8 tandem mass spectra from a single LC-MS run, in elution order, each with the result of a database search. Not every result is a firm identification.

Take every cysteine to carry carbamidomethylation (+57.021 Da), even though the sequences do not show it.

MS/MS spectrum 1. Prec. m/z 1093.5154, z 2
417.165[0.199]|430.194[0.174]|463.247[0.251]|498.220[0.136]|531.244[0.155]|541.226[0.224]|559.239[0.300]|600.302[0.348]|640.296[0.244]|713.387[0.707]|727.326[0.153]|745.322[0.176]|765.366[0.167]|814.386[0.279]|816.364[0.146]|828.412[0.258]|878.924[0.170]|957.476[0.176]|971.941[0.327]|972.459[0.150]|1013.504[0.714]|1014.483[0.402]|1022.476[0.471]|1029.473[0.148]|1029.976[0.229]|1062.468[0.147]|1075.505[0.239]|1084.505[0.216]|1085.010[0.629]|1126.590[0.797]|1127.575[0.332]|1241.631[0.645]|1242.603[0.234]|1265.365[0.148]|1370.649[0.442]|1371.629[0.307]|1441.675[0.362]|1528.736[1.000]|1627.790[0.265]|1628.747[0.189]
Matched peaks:
y3	463.247
y4	600.302
y5	713.387
y6	828.412
y9	1013.504
y10	1126.590
y12	1370.649
y13	1441.675
y14	1528.736
y15	1627.790
y15(2+)	814.386
y16(2+)	878.924
y18(2+)	971.941
y19(2+)	1022.476
b5	430.194
b6	559.239
b8	745.322
b9	816.364
b6-18	541.226
b7-18	640.296
b8-18	727.326
a6	531.244
precursor-18(2+)	1084.505
precursor-17(2+)	1085.010
internal TGEE	417.165
Candidates, best first: {"AATGEEVSAEDLGGADLHCRK": 0.99}
Order not shown by the fragments: G4-E5, E10-D11, G13-A15, C19-K21

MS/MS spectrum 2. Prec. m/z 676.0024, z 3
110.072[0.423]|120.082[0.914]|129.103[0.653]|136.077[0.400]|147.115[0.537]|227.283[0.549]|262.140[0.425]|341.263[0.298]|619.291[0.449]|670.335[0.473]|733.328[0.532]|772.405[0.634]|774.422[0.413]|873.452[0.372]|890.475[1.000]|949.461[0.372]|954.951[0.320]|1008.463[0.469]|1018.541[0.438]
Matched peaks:
y1	147.115
y2	262.140
y5	619.291
y6	733.328
y8	1008.463
y15(2+)	949.461
b7	890.475
b8	1018.541
y1-18	129.103
b6-17	772.405
b7-17	873.452
precursor-17(3+)	670.335
imm H	110.072
imm F	120.082
imm Y	136.077
Candidates, best first: {"QYLRVETQFQNGHYDK": 0.90}
Order not shown by the fragments: Y2-T7, F9-Q10, G12-Y14

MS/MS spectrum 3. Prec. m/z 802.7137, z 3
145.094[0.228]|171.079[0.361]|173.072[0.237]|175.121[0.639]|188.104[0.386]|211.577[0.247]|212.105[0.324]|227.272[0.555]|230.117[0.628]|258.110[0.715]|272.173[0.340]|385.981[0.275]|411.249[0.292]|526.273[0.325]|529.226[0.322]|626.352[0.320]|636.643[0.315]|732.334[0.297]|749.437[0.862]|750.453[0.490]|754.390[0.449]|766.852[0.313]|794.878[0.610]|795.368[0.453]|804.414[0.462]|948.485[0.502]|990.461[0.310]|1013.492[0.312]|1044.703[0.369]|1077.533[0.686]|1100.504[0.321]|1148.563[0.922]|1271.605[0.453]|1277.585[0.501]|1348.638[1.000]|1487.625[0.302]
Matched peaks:
y1	175.121
y3	411.249
y4	526.273
y6	754.390
y8	1013.492
y9	1100.504
y11	1271.605
y17(2+)	990.461
a2	188.104
Candidates, best first: {"QSPNSYVVIM[Oxidation]NGSCVEVDVHR": 0.90}
Order not shown by the fragments: Q1-N4, S5-M10, N11-G12, C14-V15, E16-V17, V19-H20

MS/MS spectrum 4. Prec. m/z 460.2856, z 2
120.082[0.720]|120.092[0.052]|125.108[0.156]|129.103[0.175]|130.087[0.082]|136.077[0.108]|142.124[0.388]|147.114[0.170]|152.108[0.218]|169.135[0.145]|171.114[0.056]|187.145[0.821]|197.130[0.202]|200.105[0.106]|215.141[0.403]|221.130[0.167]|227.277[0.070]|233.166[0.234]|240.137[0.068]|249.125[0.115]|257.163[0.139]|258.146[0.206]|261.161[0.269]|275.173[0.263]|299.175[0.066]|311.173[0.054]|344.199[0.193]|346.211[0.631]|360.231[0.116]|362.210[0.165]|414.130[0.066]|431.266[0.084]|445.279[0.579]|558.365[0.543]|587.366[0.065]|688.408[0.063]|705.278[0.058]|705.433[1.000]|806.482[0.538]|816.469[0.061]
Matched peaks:
y1	147.114
y2	275.173
y3	346.211
y4	445.279
y5	558.365
y6	705.433
y7	806.482
b2	215.141
b3	362.210
y1-18	129.103
y1-17	130.087
y2-18	257.163
y2-17	258.146
y6-17	688.408
b2-18	197.130
b3-18	344.199
a2	187.145
internal VA	171.114
internal AQ	200.105
internal TF-28	221.130
internal FL-28	233.166
internal TF	249.125
internal FL	261.161
internal VAQ	299.175
internal FLV	360.231
internal FLVA	431.266
imm F	120.082
Candidates, best first: {"LTFLVAQK": 0.99}
Order not shown by the fragments: none

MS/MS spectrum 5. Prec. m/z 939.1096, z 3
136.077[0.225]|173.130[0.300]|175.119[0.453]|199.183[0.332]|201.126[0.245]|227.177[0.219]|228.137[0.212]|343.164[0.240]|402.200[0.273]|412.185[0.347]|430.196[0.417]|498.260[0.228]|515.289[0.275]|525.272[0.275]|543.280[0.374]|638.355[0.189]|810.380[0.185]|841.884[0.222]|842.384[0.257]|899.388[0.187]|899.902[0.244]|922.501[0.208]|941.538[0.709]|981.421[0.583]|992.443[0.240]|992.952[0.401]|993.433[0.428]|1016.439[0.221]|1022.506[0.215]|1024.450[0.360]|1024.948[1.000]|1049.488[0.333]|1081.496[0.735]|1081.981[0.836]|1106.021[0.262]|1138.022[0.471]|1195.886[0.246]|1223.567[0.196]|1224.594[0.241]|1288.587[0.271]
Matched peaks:
y1	175.119
b2	201.126
b5	430.196
b6	543.280
b5-18	412.185
b6-18	525.272
b7-18	638.355
a2	173.130
a5	402.200
internal DGGL	343.164
imm Y	136.077
Candidates, best first: {"LSDGGLLLSYDGSSYTTYM[Oxidation]KEEVDR": 0.60}

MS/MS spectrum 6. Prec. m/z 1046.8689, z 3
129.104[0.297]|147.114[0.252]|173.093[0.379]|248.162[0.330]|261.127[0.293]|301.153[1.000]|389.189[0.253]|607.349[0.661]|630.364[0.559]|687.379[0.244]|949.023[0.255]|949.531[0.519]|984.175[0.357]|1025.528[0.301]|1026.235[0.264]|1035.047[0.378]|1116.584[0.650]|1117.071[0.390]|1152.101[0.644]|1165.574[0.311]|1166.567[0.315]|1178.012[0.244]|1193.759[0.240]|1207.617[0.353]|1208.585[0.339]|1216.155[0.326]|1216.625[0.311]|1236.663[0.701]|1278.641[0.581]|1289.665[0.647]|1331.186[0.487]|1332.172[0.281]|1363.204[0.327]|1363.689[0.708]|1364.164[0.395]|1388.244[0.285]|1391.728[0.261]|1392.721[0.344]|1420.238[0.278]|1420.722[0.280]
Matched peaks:
y1	147.114
y2	248.162
y5	607.349
y11	1236.663
y12(2+)	687.379
y17(2+)	949.023
y19(2+)	1035.047
y20(2+)	1116.584
y21(2+)	1152.101
y23(2+)	1289.665
b2	173.093
b3	301.153
y1-18	129.104
y22-17(2+)	1207.617
internal IM[Oxidation]	261.127
internal QIM[Oxidation]	389.189
y17(2+) M+1	949.531
Candidates, best first: {"TAQIM[Oxidation]FQAYGDKQGPLHGMLINTPYVTK": 0.90}
Order not shown by the fragments: T1-A2, I4-M5, F6-Q7, G10-D11, K12-L16, G18-T23, P24-V26

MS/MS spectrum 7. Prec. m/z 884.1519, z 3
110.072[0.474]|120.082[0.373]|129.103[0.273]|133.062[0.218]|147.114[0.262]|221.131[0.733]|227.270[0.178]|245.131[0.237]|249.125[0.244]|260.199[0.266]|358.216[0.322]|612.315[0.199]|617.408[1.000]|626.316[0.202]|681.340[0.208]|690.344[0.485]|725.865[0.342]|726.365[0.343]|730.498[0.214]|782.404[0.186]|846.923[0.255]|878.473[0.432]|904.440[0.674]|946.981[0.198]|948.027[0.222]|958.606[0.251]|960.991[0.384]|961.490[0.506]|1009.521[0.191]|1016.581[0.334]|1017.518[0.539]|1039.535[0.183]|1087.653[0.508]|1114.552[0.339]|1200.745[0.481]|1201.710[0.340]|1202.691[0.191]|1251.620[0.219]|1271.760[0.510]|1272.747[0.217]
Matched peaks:
y1	147.114
y2	260.199
y5	617.408
y6	730.498
y8	958.606
y9	1087.653
y10	1200.745
y11	1271.760
y17(2+)	948.027
y18(2+)	1016.581
b2	249.125
b10	1114.552
b11	1251.620
b11(2+)	626.316
b12(2+)	690.344
b13(2+)	725.865
b14(2+)	782.404
b15(2+)	846.923
b16(2+)	904.440
b17(2+)	960.991
b18(2+)	1017.518
y1-18	129.103
b9-18	1039.535
b12-18(2+)	681.340
a2	221.131
precursor-17(3+)	878.473
internal PF	245.131
internal LPF	358.216
imm H	110.072
imm F	120.082
b13(2+) M+1	726.365
b17(2+) M+1	961.490
Candidates, best first: {"TFEQLHSTIGHQALEDILPFLLK": 0.99}
Order not shown by the fragments: T1-F2, E3-L5, S7-G10, P19-L21

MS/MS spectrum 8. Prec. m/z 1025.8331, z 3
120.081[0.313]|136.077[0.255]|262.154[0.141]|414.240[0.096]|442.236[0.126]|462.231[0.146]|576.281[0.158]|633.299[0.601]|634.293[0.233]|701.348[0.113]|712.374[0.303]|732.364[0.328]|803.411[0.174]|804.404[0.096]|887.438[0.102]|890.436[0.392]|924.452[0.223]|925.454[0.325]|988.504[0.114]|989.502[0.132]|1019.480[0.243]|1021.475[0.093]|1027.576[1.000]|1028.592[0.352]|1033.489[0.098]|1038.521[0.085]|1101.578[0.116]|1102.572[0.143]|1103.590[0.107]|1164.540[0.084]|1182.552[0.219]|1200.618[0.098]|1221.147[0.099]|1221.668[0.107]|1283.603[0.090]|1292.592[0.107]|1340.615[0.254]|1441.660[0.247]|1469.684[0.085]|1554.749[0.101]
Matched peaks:
y6	712.374
y8	924.452
b8	988.504
b9	1101.578
b10	1200.618
b20(2+)	1182.552
internal VLDN	442.236
imm F	120.081
imm Y	136.077
b8 M+1	989.502
b9 M+1	1102.572
Candidates, best first: {"VFHYVLDNLVNVMNGYCLPDPFFSSK": 0.60}

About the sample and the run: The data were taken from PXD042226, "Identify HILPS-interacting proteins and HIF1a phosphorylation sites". Sample organism: Homo sapiens. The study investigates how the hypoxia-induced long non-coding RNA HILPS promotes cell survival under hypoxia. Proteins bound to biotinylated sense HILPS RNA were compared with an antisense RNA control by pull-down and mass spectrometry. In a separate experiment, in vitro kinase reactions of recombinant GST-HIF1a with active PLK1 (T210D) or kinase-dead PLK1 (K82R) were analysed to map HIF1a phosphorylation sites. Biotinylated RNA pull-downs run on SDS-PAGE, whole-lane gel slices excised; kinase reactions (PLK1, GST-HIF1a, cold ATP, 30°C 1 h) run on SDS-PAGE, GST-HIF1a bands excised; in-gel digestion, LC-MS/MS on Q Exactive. Sample details: material: RNA pull-down eluate; treatment: bait: biotinylated antisense HILPS RNA (control). The digest was prepared with trypsin. Instrument used: Q Exactive. Fragmentation used: HCD.